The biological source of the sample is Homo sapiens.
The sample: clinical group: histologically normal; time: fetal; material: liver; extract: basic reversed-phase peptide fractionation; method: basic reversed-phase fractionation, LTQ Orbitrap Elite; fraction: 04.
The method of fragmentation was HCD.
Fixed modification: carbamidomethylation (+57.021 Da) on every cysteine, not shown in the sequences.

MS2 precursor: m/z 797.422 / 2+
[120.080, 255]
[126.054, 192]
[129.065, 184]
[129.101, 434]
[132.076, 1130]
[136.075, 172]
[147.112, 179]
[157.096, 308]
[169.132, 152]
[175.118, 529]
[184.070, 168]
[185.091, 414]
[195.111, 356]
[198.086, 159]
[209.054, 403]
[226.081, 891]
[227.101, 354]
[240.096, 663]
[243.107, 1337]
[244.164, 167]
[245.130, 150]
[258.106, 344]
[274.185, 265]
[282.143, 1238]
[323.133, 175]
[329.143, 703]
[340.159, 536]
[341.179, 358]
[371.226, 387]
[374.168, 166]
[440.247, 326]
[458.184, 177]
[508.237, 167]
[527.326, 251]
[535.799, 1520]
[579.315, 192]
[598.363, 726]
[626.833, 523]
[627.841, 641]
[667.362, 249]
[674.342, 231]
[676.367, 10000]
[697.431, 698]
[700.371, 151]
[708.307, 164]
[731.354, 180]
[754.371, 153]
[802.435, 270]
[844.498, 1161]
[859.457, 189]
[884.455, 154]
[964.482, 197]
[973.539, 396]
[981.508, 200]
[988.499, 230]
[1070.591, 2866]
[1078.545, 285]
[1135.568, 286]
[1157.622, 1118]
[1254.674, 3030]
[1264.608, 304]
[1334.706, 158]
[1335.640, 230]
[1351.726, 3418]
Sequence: NQPPSPEFVARPVGV
Chance of being right: 0.99
Lower-ranked matches: nothing close
Theoretical neutral mass: 1592.8311 Da
Matched intensity: 76%
Cleavages seen: 10 of 14
Measured neutral mass: 1592.829 Da
Stretches of unproven order: N1-Q2, P12-V15
Ions assigned:
- F immonium, 120.080
- y2-18, 157.096
- internal-PS, 185.091
- internal-PP, 195.111
- b2-17, 226.081
- internal-PE, 227.101
- b2, 243.107
- internal-PPS, 282.143
- b3-17, 323.133
- b3, 340.159
- y4, 371.226
- internal-PEF, 374.168
- internal-PPSPE, 508.237
- y5, 527.326
- y10^2, 535.799
- y11^2, 579.315
- y6, 598.363
- y12^2, 627.841
- y13-18^2, 667.362
- y13^2, 676.367
- y7, 697.431
- internal-PEFVAR, 700.371
- y8, 844.498
- y9, 973.539
- y10, 1070.591
- y11, 1157.622
- y12, 1254.674
- y13-17, 1334.706
- y13, 1351.726